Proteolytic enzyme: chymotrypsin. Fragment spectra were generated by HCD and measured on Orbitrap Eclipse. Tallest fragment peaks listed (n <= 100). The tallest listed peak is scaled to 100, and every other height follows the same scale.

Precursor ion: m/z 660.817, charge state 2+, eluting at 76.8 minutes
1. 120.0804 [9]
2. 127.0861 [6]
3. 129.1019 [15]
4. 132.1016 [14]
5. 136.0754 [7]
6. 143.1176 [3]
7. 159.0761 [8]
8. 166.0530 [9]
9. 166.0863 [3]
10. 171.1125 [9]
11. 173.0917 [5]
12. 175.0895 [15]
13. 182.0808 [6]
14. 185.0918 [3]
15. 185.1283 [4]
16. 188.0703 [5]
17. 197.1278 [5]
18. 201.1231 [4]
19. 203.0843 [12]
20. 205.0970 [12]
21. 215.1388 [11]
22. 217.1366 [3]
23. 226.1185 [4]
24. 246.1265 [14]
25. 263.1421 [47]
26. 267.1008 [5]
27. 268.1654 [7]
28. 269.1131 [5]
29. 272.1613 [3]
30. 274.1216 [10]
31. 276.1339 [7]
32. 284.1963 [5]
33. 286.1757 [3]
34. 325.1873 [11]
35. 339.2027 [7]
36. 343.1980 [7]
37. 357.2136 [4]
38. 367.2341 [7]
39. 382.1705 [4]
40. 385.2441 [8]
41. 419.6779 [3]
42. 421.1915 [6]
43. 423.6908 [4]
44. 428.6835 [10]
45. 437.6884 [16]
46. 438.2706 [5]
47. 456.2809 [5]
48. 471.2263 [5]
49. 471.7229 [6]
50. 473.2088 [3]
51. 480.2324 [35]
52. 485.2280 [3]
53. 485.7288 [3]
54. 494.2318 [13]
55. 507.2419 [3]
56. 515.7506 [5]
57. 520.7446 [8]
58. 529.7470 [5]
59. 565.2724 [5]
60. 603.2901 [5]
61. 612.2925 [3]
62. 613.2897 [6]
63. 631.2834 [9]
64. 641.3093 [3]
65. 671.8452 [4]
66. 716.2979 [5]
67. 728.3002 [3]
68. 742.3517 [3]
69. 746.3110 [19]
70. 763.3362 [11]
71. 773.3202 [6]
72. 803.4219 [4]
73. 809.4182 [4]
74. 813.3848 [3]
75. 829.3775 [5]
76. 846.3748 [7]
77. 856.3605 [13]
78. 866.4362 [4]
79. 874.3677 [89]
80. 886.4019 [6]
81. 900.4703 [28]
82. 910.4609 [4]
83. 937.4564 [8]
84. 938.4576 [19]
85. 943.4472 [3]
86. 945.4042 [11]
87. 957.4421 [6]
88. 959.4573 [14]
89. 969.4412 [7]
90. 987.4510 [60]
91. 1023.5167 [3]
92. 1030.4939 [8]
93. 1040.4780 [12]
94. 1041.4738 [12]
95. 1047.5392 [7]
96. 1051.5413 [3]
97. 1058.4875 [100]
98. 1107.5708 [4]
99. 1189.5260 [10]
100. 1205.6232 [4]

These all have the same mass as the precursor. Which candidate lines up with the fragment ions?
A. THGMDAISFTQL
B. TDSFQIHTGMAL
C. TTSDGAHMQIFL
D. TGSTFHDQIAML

Answer: D

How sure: highly likely
Annotated peaks:
120.08: immonium F
132.10: y1
159.08: b2
175.09: int. AM-28
185.13: int. IA
203.08: int. AM
263.14: y2
428.68: b8-18^2+
437.69: b8^2+
485.23: b9-18^2+
485.73: b9-18^2+ isotope
494.23: int. HDQI
520.74: b10-18^2+
529.75: b10^2+
603.29: a6
631.28: b6
728.30: b7-18
746.31: b7
846.37: a8
856.36: b8-18
874.37: b8
957.44: y8-17
959.46: a9
969.44: b9-18
987.45: b9
1030.49: a10
1040.48: b10-18
1041.47: b10-18 isotope
1058.49: b10
1189.53: b11